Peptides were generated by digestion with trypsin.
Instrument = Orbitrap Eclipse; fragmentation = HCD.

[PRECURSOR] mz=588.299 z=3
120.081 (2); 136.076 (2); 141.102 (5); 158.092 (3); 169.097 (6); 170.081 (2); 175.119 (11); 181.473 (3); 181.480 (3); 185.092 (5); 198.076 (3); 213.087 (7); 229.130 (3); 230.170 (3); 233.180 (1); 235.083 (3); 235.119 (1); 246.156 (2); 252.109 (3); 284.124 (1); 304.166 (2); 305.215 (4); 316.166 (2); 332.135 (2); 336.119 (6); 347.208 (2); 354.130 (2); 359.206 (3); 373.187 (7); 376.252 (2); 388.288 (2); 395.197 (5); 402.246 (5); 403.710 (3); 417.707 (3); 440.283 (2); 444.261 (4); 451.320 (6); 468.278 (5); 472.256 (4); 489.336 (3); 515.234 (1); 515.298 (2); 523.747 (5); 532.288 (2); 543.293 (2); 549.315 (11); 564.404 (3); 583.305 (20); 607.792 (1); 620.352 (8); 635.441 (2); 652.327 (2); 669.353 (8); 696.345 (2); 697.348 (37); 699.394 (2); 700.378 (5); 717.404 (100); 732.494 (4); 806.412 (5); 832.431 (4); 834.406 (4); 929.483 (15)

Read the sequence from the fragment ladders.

The precursor m/z of 588.299 at charge 3+ translates to a neutral mass of 1761.875 Da.

Reading from the C-terminal end, the y series starts at water plus a proton (19.018):
y1 175.119: +156.101 = R
y2 246.156: +71.037 = A
y(n) 402.246: +156.090 = a mass that would fit R, or G + V
y(n) 549.315: +147.069 = F
y(n) 620.352: +71.037 = A
y(n) 717.404: +97.052 = P
y(n) 832.431: +115.027 = D
y(n) 929.483: +97.052 = P
Delta mass, final y ion to intact peptide (MH+): 833.40 = a stretch of undetermined residues

b series, read from the N-terminus, beginning at a proton (1.007):
b1 468.278: +467.271 = Y with the terminal +304.21
b2 583.305: +115.027 = D
b3 697.348: +114.043 = N
b4 834.406: +137.058 = H

From these steps alone: (tmtpro)-YDNHPDPAF[156.090 Da]AR.

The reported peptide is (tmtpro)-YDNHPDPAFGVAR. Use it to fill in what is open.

GV accounts for the 156.090 gap (calc. 156.090).
The peptide's calculated mass is 1761.876 Da.

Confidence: 99%
Interpreted peaks: y1+ (175.119) | y2+ (246.156) | y4+ (402.246) | y5+ (549.315) | y6+ (620.352) | y7+ (717.404) | y7++ (359.206) | y8+ (832.431) | y9+ (929.483) | b1+ (468.278) | b2+ (583.305) | b3+ (697.348) | b4+ (834.406) | b4++ (417.707) | b6++ (523.747) | b8++ (607.792) | y1-NH3+ (158.092) | y2-NH3+ (229.130) | y5-NH3+ (532.288) | y7-NH3+ (700.378) | b6-NH3++ (515.234) | a1+ (440.283) | a3+ (669.353) | a4+ (806.412) | int. PA-CO (141.102) | int. PA (169.097) | int. PD-CO (185.092) | int. PD (213.087) | int. HP (235.119) | int. NH (252.109) | int. DPA (284.124) | int. FGV (304.166) | int. PAF (316.166) | int. PAFG (373.187) | int. PAFGV (472.256) | int. PAFGVA (543.293) | imm(F) (120.081) | imm(Y) (136.076) | intact tag (305.215)